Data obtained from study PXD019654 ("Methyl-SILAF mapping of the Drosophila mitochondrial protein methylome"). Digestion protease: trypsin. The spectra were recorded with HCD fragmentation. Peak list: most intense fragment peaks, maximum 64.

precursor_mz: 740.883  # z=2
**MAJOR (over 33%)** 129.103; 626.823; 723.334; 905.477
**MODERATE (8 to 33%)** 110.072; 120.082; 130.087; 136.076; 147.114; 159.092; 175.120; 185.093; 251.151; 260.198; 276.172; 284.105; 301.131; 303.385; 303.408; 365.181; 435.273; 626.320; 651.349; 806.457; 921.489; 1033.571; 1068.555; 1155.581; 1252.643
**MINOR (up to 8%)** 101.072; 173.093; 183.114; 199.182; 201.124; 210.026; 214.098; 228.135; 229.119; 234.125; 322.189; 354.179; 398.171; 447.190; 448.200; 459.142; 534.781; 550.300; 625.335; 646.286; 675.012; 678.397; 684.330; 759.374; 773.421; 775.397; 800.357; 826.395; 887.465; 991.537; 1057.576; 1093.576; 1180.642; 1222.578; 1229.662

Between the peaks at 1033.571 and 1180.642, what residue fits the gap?
Between the peaks lies a gap of 147.071, matching phenylalanine (F), for which the residue mass is 147.068.

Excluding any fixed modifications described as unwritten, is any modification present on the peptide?
No, none to report.

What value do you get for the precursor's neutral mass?
Using (m/z − 1.00728) × 2, the mass is 1479.751 Da.

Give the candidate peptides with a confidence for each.
WNFKPQQYEIK, 0.90

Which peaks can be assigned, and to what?
101.072	imm Q
120.082	imm F
129.103	y(1)-H2O
130.087	y(1)-NH3
136.076	imm Y
147.114	y(1)
159.092	imm W
260.198	y(2)
284.105	b(2)-NH3
301.131	b(2)
354.179	internal PQQ
448.200	b(3)
646.286	internal PQQYE
759.374	internal PQQYEI
887.465	y(7)-H2O
905.477	y(7)
1033.571	y(8)
1180.642	y(9)
Looks chimeric with: IDPSFDQKDFLR, charge 2, m/z 740.88; its peaks: y(1) 175.120, b(2) 229.119, y(3) 435.273, y(4) 550.300, y(5) 678.397, y(6) 806.457, y(7) 921.489, y(8) 1068.555, y(9) 1155.581, y(10) 1252.643